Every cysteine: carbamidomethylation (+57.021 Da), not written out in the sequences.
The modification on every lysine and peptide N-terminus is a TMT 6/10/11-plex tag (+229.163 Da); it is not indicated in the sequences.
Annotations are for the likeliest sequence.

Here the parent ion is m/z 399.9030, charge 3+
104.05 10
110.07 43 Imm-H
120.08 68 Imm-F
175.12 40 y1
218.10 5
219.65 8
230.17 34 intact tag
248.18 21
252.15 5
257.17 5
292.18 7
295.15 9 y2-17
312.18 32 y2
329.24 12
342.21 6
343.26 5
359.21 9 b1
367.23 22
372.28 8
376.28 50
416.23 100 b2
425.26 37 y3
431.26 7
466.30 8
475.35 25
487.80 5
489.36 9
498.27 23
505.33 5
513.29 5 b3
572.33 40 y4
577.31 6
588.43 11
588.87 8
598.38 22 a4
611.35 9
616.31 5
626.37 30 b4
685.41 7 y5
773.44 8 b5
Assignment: EGPLFIHR (confidence 99%)
Mods: only the fixed ones
Elemental formula: C53[13C]4H89N14[15N]O13
Calculated mass: 1196.6869 Da
Precursor mass error: +0.2 ppm
Matched intensity: 63%
Cleavages seen: 7 of 7
Observed mass: 1196.687 Da
Residues the ladder does not order: none

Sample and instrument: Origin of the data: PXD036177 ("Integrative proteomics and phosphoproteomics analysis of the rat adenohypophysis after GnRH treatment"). Origin (species): Rattus norvegicus. Recorded for this sample: material: adenohypophysis; multiplexed conditions: negative control and GnRH (gonadorelin) treated. Enzyme: trypsin. Mass spectrometer: Q Exactive HF. Fragmentation method: HCD.